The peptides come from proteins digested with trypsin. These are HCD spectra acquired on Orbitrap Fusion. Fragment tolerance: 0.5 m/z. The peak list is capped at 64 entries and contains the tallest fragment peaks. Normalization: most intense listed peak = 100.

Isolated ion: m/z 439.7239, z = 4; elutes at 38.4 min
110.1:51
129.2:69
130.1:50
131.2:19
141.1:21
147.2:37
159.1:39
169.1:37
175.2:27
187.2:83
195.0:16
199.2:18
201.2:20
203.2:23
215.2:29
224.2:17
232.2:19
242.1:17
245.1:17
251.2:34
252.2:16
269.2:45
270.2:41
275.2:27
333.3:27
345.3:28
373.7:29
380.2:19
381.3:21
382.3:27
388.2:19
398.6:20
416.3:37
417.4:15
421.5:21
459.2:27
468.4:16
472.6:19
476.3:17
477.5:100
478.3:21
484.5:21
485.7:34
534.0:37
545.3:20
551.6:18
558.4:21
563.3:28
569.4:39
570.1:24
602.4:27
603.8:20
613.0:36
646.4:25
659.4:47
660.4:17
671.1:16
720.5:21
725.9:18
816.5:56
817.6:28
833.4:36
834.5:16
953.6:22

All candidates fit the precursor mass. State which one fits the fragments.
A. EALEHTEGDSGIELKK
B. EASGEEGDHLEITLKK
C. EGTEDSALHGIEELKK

C (EGTEDSALHGIEELKK).

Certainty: 0.99
Peak annotations: 110.1 -> Imm-H; 129.2 -> y1-H2O+; 147.2 -> y1+; 159.1 -> a2+; 169.1 -> b2-H2O+; 187.2 -> b2+; 195.0 -> y3++; 275.2 -> y2+; 380.2 -> y10+++ or y6++; 388.2 -> y3+; 477.5 -> y8++; 534.0 -> y9++; 569.4 -> y10++; 613.0 -> y11++; 646.4 -> y5+; 816.5 -> y7+; 817.6 -> y7+ isotope; 953.6 -> y8+